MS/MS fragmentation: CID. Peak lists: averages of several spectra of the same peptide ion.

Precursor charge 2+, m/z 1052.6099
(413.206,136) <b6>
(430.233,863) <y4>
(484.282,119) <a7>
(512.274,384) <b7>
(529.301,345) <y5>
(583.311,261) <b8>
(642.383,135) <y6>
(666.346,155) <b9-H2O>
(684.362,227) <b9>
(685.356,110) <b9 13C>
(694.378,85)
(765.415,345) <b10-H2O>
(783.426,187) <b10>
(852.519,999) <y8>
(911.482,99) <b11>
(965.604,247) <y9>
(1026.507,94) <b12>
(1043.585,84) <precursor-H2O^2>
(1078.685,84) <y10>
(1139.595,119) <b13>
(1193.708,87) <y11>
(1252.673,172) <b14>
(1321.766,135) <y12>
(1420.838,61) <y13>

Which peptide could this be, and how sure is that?
AAAAAGVATVQDLLPLLVPSAR
Confidence: near certain

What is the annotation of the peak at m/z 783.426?
Ion: b10. m/z: 783.426. Corresponds to the first 10 residues (AAAAAGVATV), charge 1+.